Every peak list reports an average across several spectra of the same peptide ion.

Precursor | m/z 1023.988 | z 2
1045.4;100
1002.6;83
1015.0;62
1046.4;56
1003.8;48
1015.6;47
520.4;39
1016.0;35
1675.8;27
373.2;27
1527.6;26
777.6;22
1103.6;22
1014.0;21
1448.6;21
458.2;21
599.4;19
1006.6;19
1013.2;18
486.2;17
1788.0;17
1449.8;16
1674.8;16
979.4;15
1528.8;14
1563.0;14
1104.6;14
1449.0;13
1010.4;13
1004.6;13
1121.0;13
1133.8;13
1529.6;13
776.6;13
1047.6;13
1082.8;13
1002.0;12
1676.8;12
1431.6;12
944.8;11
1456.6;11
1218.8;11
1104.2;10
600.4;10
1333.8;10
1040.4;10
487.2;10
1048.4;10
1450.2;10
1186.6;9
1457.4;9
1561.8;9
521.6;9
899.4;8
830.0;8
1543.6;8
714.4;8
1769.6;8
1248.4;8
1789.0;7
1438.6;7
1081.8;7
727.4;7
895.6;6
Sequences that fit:
1. Q[Gln->pyro-Glu]M[Oxidation]NIIDDDTPEGQAFLLK [very strong]
Formula: C89H139N21O32S
Theoretical neutral mass: 2045.9616 Da
Intensity explained: 53%
Stretches of unproven order: Q1-I4, P10-E11, G12-Q13, F15-L16, L17-K18
What each peak is:
1045.4;100 <b9>
1002.6;83 <y9>
1015.0;62 <prec-H2O²⁺>
1046.4;56 <b9 isotope>
1003.8;48 <unknown>
1015.6;47 <unknown>
520.4;39 <y4>
1016.0;35 <unknown>
1675.8;27 <unknown>
373.2;27 <y3 or b3>
1527.6;26 <b14>
777.6;22 <unknown>
1103.6;22 <y10>
1014.0;21 <unknown>
1448.6;21 <y13>
458.2;21 <a4>
599.4;19 <b5>
1006.6;19 <unknown>
1013.2;18 <unknown>
486.2;17 <b4>
1788.0;17 <b16>
1449.8;16 <unknown>
1674.8;16 <y15 or b15>
979.4;15 <unknown>
1528.8;14 <unknown>
1563.0;14 <unknown>
1104.6;14 <unknown>
1449.0;13 <unknown>
1010.4;13 <unknown>
1004.6;13 <unknown>
1121.0;13 <unknown>
1133.8;13 <unknown>
1529.6;13 <unknown>
776.6;13 <y7>
1047.6;13 <unknown>
1082.8;13 <unknown>
1002.0;12 <unknown>
1676.8;12 <unknown>
1431.6;12 <y13-NH3>
944.8;11 <unknown>
1456.6;11 <b13>
1218.8;11 <y11>
1104.2;10 <unknown>
600.4;10 <unknown>
1333.8;10 <y12>
1040.4;10 <unknown>
487.2;10 <unknown>
1048.4;10 <unknown>
1450.2;10 <unknown>
1186.6;9 <unknown>
1457.4;9 <b13 isotope>
1561.8;9 <y14>
521.6;9 <y4 isotope>
899.4;8 <unknown>
830.0;8 <unknown>
1543.6;8 <y14-H2O>
714.4;8 <b6>
1769.6;8 <b16-H2O>
1248.4;8 <unknown>
1789.0;7 <unknown>
1438.6;7 <b13-H2O>
1081.8;7 <unknown>
727.4;7 <unknown>
895.6;6 <unknown>

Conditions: The sample under study is from Danio rerio. Fragment ions were generated by CID. The fragment scans are low resolution (about ±0.5 m/z).